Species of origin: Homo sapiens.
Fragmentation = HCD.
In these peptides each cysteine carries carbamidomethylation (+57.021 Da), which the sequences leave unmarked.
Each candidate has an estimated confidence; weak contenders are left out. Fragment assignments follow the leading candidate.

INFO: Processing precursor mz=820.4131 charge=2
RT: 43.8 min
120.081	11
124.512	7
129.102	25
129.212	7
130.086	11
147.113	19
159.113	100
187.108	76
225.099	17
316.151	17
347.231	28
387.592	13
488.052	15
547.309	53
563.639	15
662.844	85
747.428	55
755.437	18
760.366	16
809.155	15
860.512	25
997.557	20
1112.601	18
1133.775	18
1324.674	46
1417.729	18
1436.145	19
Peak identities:
| m/z | ion |
|---|---|
| 147.11 | y1 |
| 347.23 | y3 |
| 547.31 | y5 |
| 747.43 | y7 |
| 860.51 | y8 |
| 1112.60 | y10 |
| 1324.67 | y12 |
| 662.84 | y12^2 |
| 187.11 | b2 |
| 316.15 | b3 |
| 129.10 | y1-H2O |
| 130.09 | y1-NH3 |
| 159.11 | a2 |
Peptide candidates:
* SVEPDDHLTVAESLK (99%)
Molecular formula: C70H114N18O27; Calculated monoisotopic mass: 1638.8101 Da; Mass error: +1.0 ppm; Matched intensity: 73%; Bond coverage: 8 of 14; From protein: RCC1 and BTB domain-containing protein 2 (RCBTB2, O95199); Protein's organism: Homo sapiens; Measured neutral mass: 1638.812 Da